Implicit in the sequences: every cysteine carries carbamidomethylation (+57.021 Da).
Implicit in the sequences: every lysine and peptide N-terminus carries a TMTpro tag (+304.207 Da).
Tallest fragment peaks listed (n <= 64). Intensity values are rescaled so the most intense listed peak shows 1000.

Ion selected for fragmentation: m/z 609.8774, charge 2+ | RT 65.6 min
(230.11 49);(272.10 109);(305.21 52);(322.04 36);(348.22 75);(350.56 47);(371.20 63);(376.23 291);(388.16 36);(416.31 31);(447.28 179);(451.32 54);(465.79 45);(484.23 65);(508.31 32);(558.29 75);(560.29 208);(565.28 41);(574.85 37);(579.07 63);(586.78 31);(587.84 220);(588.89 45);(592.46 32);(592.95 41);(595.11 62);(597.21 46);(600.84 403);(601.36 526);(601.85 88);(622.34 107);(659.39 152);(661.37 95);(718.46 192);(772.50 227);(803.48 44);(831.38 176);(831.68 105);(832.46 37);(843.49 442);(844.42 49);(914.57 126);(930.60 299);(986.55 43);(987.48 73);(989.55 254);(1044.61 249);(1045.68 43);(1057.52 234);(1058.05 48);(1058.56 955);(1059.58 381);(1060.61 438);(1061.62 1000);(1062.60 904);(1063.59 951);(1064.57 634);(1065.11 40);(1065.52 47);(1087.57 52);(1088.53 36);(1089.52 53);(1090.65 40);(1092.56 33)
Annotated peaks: y3 at 388.16 | y5 at 558.29 | y6 at 659.39 | y7 at 772.50 | y8 at 843.49 | b1 at 376.23 | b2 at 447.28 | b3 at 560.29 | b4 at 661.37 | b5 at 718.46 | b6 at 831.38 | b7 at 930.60 | b8 at 1044.61 | y2-NH3 at 272.10 | y3-NH3 at 371.20 | y4-NH3 at 484.23 | a1 at 348.22 | a6 at 803.48 | parent-H2O 2+ at 600.84 | y8 isotope at 844.42 | b8 isotope at 1045.68
Rank 1: AALTGLVNR
Match probability: 99%
Monoisotopic mass: 1217.7417 Da
Precursor error: -1.2 ppm
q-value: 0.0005
From protein: DNA gyrase subunit B (gyrB, A0ABY3WC08)
Position in protein: 339-347
Organism: Streptomyces formicae

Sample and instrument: The biological source of the sample is Streptomyces formicae. Experimental condition: material: whole-cell biomass; medium: SFM agar; time: 5 days growth. The proteins had been digested by trypsin. Fragmentation by CID; spectra measured on Orbitrap Eclipse. Fragment m/z values are accurate only to about 0.5.